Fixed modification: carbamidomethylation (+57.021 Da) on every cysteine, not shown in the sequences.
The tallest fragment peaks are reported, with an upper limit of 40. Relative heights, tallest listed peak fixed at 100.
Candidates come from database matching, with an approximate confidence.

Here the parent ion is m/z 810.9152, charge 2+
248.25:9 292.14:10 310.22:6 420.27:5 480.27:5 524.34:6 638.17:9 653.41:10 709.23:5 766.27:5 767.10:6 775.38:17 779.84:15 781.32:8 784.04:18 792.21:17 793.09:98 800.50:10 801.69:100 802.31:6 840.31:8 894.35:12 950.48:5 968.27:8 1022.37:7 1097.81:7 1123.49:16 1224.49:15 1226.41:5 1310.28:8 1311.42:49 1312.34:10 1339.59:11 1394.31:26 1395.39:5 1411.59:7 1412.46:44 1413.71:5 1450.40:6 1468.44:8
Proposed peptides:
#1 AHTSTTQLQEELEK[Label:13C(6)] (0.99)
Formula: C61[13C]6H111N19O27; Monoisotopic mass: 1619.8098 Da; Explained intensity: 60%; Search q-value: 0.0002; Species: Mus musculus; Stretches of unproven order: none
Ion assignments: 292.14 (b(3)-18), 310.22 (b(3)), 480.27 (b(5)-18), 524.34 (y(4)), 653.41 (y(5)), 709.23 (b(7)-18), 766.27 (y(13)-18^2+), 775.38 (y(13)^2+), 781.32 (y(6)), 801.69 (precursor-18^2+), 840.31 (b(8)), 894.35 (y(7)), 950.48 (b(9)-18), 968.27 (b(9)), 1022.37 (y(8)), 1123.49 (y(9)), 1224.49 (y(10)), 1226.41 (b(11)), 1311.42 (y(11)), 1312.34 (y(11) isotope), 1339.59 (b(12)), 1412.46 (y(12)), 1450.40 (b(13)-18), 1468.44 (b(13))

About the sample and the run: Organism of origin: Mus musculus. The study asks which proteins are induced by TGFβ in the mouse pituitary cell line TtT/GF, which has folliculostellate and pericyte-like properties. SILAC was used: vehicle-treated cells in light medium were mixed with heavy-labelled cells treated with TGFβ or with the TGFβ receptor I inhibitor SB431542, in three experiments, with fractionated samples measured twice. Sample details: strain: TtT/GF; material: cultured cells; silac mix: vehicle (light) and SB431542 TGFβ receptor I inhibitor (heavy); fraction: fraction 6. Protease: trypsin. Acquisition was done on LTQ Orbitrap. MS2 resolution: low (0.5 m/z tolerance).